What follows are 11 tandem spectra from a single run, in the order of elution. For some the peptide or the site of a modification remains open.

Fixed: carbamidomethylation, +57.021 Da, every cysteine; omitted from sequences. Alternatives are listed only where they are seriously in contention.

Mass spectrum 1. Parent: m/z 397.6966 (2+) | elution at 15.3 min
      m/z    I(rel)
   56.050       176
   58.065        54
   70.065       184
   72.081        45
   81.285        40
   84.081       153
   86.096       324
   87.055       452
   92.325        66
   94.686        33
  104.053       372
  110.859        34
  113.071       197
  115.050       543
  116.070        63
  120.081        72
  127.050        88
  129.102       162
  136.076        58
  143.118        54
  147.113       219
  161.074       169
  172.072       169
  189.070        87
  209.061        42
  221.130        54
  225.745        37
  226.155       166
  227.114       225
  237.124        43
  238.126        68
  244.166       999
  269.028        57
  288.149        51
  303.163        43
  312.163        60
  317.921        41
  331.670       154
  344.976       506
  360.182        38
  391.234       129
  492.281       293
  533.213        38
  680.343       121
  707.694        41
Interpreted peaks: y1 +K = 147.113 | y2 +P = 244.166 | y3 +F = 391.234 | y4 +T = 492.281 | y5²⁺ +M = 312.163 | y6 +G = 680.343 | b2 +GG = 115.050 | b3 +G = 172.072 | y1-H2O = 129.102 | y2-H2O = 226.155 | y5-H2O²⁺ = 303.163 | y6-H2O²⁺ = 331.670 | y7-H2O²⁺ = 360.182 | b6-H2O = 533.213 | a2 = 87.055 | int. GM-CO = 161.074 | int. GM = 189.070 | imm P = 70.065 | imm K-NH3 = 84.081 | imm M = 104.053 | imm F = 120.081
Potential peptides:
#1 GGGMTFPK - confident, 99%
Chemical formula: C35H55N9O10S
Neutral mass: 793.379 Da

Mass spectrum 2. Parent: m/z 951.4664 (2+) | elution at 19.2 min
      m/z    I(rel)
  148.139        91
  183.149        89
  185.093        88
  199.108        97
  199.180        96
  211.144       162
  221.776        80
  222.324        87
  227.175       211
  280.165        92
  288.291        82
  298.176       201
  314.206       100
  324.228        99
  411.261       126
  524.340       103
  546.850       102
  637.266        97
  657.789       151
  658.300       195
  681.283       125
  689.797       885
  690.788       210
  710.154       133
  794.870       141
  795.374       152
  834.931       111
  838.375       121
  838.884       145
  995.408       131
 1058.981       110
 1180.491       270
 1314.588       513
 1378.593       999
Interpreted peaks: y8 = 995.408 | y10 +GQ = 1180.491 | y12 +PT = 1378.593 | y12²⁺ = 689.797 | y14²⁺ +PL = 794.870 | y15²⁺ +S = 838.375 | b2 +IL = 227.175 | b3 +S = 314.206 | b4 +P = 411.261 | b5 +L = 524.340 | y12-CH4SO = 1314.588 | y12-NH3²⁺ = 681.283 | a2 = 199.180 | int. PL-CO = 183.149 | int. SP = 185.093 | int. PT = 199.108 | int. PL = 211.144 | int. LSP-H2O = 280.165 | int. LSP = 298.176 | y14²⁺ iso1 = 795.374 | y15²⁺ iso1 = 838.884
Potential peptides:
#1 ILSPLPTGQEQAM[+15.9949]CQGR - fairly confident, 90%
Chemical formula: C78H132N24O27S2
Neutral mass: 1900.918 Da

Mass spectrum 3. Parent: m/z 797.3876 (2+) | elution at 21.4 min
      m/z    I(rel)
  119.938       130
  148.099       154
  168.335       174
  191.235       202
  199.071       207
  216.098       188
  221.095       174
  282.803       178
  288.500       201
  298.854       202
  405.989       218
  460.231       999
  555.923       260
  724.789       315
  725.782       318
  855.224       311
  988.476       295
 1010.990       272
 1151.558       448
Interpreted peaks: y4 = 460.231 | y10 = 988.476 | y11 +Y = 1151.558 | b2 +TN = 216.098 | b2-NH3 = 199.071
Potential peptides:
#1 TNINYVSAVGDPGMR - fairly confident, 90%
Chemical formula: C67H108N20O23S
Neutral mass: 1592.761 Da

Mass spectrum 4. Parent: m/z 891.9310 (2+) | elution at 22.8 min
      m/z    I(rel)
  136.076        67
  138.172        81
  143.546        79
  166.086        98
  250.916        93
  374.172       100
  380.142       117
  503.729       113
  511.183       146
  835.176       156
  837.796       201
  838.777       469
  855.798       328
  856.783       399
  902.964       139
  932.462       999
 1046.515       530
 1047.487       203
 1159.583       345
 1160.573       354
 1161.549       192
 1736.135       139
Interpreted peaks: y9 = 932.462 | y10 +N = 1046.515 | y11 +I = 1159.583 | b3 +YSE = 380.142 | b4 +M = 511.183 | int. EMI = 374.172 | imm Y = 136.076
Potential peptides:
#1 YSEMIINPGATAVCTR - fairly confident, 90%
Chemical formula: C75H123N21O25S2
Neutral mass: 1781.847 Da

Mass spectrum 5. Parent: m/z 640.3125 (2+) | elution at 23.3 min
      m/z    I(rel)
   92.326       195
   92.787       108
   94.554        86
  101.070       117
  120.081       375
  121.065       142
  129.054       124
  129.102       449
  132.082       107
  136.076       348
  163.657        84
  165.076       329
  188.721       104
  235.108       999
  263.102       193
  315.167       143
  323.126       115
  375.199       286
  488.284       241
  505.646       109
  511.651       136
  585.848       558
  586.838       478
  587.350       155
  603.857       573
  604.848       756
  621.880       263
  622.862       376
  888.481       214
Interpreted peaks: y4 = 375.199 | y5 +L = 488.284 | y6 +V = 587.350 | y9 +SDV = 888.481 | b2 +DF = 263.102 | y1-H2O = 129.102 | a2 = 235.108 | imm F = 120.081
Potential peptides:
#1 DFESDVVLGGNK - fairly confident, 90%
Chemical formula: C55H86N14O21
Neutral mass: 1278.610 Da

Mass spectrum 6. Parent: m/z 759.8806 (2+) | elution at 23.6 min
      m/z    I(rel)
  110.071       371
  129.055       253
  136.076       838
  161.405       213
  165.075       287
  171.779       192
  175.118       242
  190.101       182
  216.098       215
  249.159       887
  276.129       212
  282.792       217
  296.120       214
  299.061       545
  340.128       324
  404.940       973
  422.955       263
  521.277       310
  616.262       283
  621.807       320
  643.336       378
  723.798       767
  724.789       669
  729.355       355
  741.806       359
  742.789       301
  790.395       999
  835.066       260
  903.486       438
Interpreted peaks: y1 +R = 175.118 | y5 = 643.336 | y6 +F = 790.395 | y7 +L = 903.486 | y10²⁺ +SDH = 621.807 | b5 = 616.262 | b6 +L = 729.355 | a2 = 249.159 | imm H = 110.071 | imm Y = 136.076
Potential peptides:
#1 YISDHLFSHLMR - fairly confident, 90%
Chemical formula: C69H103N19O18S
Neutral mass: 1517.747 Da

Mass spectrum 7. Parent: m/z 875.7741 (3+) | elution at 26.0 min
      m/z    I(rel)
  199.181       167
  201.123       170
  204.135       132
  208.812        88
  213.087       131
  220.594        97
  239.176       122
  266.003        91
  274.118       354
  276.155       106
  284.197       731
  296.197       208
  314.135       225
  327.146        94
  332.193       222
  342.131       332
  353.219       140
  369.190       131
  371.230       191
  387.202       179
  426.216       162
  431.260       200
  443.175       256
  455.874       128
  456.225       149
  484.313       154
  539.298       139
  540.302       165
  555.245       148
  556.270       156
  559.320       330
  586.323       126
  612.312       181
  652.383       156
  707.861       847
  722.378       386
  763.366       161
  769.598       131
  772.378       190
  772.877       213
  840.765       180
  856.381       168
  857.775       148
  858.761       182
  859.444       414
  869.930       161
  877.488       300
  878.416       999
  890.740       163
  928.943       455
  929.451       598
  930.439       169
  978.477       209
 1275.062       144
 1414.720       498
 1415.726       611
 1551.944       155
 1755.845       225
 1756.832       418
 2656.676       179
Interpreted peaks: y2 +GK = 204.135 | y3 +Q = 332.193 | y4 +V = 431.260 | y6 +GA = 559.320 | y7 +Y = 722.378 | y8 +H = 859.444 | y14 = 1414.720 | y14²⁺ = 707.861 | y15²⁺ +E = 772.378 | y17 +PD = 1755.845 | y17²⁺ = 878.416 | y18²⁺ +T = 928.943 | y19²⁺ +V = 978.477 | b3 +AVI = 284.197 | b5 +IS = 484.313 | y15-H2O²⁺ = 763.366 | b6-H2O = 652.383 | int. IS = 201.123 | int. PD = 213.087 | int. SW = 274.118 | int. TPD = 314.135 | int. PDE = 342.131 | int. ISW-H2O = 369.190 | int. ISW = 387.202 | int. TPDE = 443.175 | int. PGSSQV = 556.270 | y15²⁺ iso1 = 772.877 | y18²⁺ iso1 = 929.451 | y14 iso1 = 1415.726
Potential peptides:
#1 AVIISWVTPDEPGSSQVHYGAVQGK - fairly confident, 90%
Chemical formula: C118H181N31O37
Neutral mass: 2624.300 Da

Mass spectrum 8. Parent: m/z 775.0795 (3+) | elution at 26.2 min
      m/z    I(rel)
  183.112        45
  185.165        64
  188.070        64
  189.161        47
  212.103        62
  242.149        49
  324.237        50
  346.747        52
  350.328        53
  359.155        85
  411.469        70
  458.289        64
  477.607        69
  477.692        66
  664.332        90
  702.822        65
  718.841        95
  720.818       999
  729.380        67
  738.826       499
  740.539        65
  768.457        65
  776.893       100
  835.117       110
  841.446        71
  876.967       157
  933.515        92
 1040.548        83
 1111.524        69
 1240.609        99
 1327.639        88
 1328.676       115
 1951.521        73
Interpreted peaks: y9 = 1040.548 | y11 +AE = 1240.609 | y12 +S = 1327.639 | y12²⁺ = 664.332 | y15²⁺ +LQL = 841.446 | y16²⁺ +A = 876.967 | y17²⁺ +I = 933.515 | b4 = 359.155 | b3-H2O = 212.103
Potential peptides:
#1 ATGEVIALQLSAEHNVSIESVR - fairly confident, 90%
Chemical formula: C99H167N29O35
Neutral mass: 2322.217 Da

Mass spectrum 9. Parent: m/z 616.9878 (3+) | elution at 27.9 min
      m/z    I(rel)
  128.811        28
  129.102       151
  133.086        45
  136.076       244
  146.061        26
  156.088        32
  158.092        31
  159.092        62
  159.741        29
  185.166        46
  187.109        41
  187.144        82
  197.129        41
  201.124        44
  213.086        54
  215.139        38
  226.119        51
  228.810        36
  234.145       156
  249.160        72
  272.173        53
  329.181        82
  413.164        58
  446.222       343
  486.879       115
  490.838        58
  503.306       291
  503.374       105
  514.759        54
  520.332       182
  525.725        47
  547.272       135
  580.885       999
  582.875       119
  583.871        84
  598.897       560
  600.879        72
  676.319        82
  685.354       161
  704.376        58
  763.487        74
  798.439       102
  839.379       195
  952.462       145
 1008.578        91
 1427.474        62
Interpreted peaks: y2 +SK = 234.145 | y4 +PD = 446.222 | y5 +T = 547.272 | y6 +E = 676.319 | y7 +Y = 839.379 | y8 +I = 952.462 | b4 = 329.181 | b7 +LQD = 685.354 | b8 +I = 798.439 | y1-H2O = 129.102 | imm Y = 136.076
Potential peptides:
#1 IGGTLQDIVIYETPDSK - confident, 99%
Chemical formula: C82H133N19O29
Neutral mass: 1847.942 Da

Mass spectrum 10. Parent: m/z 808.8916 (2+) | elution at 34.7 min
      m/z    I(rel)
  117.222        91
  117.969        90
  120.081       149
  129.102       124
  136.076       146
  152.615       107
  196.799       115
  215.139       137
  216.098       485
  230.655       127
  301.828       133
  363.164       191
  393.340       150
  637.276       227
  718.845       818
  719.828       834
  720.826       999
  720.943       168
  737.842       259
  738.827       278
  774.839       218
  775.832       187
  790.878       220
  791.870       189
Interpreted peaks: y5 = 637.276 | b2 +SQ = 216.098 | b3 +F = 363.164 | y1-H2O = 129.102 | imm F = 120.081 | imm Y = 136.076
Potential peptides:
#1 SQFYLLDIGSCWK - leaning, 80%
#2 SQFYLIDIGSCWK - doubtful, 10%
Neutral mass: 1615.769 Da

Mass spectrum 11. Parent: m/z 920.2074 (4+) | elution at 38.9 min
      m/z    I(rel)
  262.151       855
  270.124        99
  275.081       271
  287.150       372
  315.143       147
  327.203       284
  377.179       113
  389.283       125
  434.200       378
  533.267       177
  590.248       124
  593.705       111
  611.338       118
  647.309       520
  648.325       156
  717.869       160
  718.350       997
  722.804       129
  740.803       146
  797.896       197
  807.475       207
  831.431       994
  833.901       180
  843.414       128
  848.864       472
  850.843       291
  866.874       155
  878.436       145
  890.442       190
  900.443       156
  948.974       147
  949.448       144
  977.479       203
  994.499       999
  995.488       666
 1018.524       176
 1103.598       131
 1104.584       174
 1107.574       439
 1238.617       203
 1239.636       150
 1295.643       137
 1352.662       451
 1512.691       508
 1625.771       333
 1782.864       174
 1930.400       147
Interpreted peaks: y2 +SR = 262.151 | y3 +D = 377.179 | y4 +G = 434.200 | y5 +V = 533.267 | y6 +N = 647.309 | y7 +A = 718.350 | y8 +I = 831.431 | y9 +Y = 994.499 | y10 +L = 1107.574 | y11 +M = 1238.617 | y12 +G = 1295.643 | y12²⁺ = 648.325 | y13 +G = 1352.662 | y14 +C = 1512.691 | y15 +I = 1625.771 | b2 +QW = 315.143 | b17²⁺ = 948.974 | b18²⁺ +G = 977.479 | b10-H2O = 1103.598 | b10-NH3 = 1104.584 | b15-H2O²⁺ = 833.901 | b16-H2O²⁺ = 890.442 | a2 = 287.150 | int. CGG = 275.081 | int. PTK = 327.203
Potential peptides:
#1 QWPTKPQIAAVGSCCLVGVICGGMLYIANVGDSR - confident, 99%
Chemical formula: C159H257N45O47S4
Neutral mass: 3676.800 Da

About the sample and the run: The sample: organism: Arabidopsis thaliana; strain: Columbia; material: native 2D gel piece of submerged culture medium; genotype: wild type; medium: B5 liquid medium with 1% sucrose; extract: in-gel Lys-C/trypsin digest; in-gel activity: negative control spot. Digestion: trypsin. Instrument used: Q Exactive. Fragmentation used: HCD.